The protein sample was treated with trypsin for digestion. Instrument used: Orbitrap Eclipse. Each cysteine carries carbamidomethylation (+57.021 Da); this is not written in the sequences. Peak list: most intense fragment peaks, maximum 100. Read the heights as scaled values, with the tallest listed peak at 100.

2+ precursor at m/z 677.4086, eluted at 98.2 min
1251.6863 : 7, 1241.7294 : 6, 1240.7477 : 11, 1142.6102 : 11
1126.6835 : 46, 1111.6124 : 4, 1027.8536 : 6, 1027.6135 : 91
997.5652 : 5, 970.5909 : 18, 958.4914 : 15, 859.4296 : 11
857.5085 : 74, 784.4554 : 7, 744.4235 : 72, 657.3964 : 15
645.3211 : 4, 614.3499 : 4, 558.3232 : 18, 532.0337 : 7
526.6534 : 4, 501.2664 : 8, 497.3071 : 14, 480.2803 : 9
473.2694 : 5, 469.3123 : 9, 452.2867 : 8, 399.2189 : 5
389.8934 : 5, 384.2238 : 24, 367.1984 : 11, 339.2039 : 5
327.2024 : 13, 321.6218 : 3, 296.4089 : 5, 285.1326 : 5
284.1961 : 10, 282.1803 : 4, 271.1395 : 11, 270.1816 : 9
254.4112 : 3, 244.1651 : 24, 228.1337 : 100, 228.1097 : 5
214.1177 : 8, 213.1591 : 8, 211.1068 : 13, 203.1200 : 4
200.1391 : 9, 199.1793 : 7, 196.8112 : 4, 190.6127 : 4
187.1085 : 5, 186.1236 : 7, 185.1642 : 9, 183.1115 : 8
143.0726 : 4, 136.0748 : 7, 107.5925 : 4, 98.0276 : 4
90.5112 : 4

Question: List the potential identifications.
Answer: INVGLISVSNLPK, confident

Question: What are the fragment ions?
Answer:
b2	228.1337
y10	1027.6135
y8	857.5085
y7	744.4235
y11	1126.6835
y2	244.1651
b4	384.2238
y9	970.5909
y5	558.3232
y6	657.3964
b5	497.3071
b3	327.2024
b2-NH3	211.1068
b4-NH3	367.1984
int(NVG)	271.1395
int(GLI)	284.1961
a2	200.1391
int(VGL)	270.1816
b5-NH3	480.2803
a5	469.3123
int(NV)	214.1177
int(NV-CO)	186.1236
b10	997.5652
int(SV)	187.1085

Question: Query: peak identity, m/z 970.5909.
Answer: At m/z 970.5909 the ion is y9, which denotes the last 9 residues (LISVSNLPK), charge 1+.

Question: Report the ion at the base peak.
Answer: The peak at m/z 228.1337 is the ion b2, which here means the first 2 residues (IN), charge 1+.

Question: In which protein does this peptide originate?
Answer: Acidic leucine-rich nuclear phosphoprotein 32 family member B (ANP32B, Q92688), residues 50 to 62.

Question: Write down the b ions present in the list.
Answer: b2, b3, b4, b5 and b10.